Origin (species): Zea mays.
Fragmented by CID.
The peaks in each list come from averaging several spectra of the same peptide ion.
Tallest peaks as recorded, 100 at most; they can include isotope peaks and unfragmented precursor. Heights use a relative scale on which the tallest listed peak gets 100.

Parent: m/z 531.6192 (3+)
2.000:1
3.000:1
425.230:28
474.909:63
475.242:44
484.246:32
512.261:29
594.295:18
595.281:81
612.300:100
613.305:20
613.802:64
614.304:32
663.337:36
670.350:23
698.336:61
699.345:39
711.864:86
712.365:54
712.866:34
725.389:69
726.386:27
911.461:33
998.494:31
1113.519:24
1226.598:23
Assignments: y5+ 612.300 | y12++ 711.864 | y5-NH3+ 595.281 | y6+ 725.389 | y10++ 613.802 | y12+++ 474.909 | internal PVLDSW 698.336 | y12++ 13C 712.365 | y12+++ 13C 475.242 | internal PVLDSW 13C 699.345 | y11++ 663.337 | y12++ 13C2 712.866 | y7+ 911.461 | y4+ 484.246 | y10++ 13C 614.304 | y8+ 998.494 | internal PVLDS 512.261 | internal PVLD 425.230 | y6+ 13C 726.386 | y9+ 1113.519 | y10+ 1226.598 | y5+ 13C 613.305 | y5-H2O+ 594.295
Assignment: GLPVLDSWLQEAHK
ID confidence: very high, 99%
Not ruled out: nothing close
PTMs: none
Formula: C73H113N19O21
Theoretical neutral mass: 1591.8358 Da
Bond coverage: 9 of 13
Order not fixed by the main ion series: G1-L2, E11-K14